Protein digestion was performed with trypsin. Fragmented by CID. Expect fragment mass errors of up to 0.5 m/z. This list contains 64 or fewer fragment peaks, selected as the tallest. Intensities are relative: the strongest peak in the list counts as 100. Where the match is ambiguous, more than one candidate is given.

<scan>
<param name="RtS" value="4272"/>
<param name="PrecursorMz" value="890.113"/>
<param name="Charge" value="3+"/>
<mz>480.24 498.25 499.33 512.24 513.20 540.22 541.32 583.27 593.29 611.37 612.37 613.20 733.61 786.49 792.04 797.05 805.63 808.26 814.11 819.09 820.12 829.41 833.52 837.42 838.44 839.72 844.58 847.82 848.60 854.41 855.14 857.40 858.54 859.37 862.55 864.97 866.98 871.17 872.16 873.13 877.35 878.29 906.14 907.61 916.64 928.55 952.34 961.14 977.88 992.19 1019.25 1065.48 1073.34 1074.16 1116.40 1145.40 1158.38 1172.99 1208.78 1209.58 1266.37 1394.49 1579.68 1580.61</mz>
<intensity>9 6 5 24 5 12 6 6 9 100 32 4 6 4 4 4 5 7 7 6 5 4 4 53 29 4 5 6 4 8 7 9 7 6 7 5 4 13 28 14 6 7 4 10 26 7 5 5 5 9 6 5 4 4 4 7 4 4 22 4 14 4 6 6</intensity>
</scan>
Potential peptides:
* HDGQNYVFALLTGYHDPPAGVQIR | 0.90
Modified residues: none
Calculated mass: 2667.3194 Da
Stretches of unproven order: G3-V7, L11-Y14, P17-R24
What each peak is: 611.37 (b16³⁺) | 837.42 (y8) | 838.44 (y8 isotope) | 916.64 (b16²⁺) | 1208.78 (y22²⁺) | 1266.37 (y23²⁺) | 907.61 (b16-H2O²⁺) | 854.41 (y16²⁺) | 814.11 (b7) | 1145.40 (b10) | 1580.61 (b14 isotope) | 498.25 (y4-NH3) | 1579.68 (b14) | 819.09 (y15²⁺) | 952.34 (y9)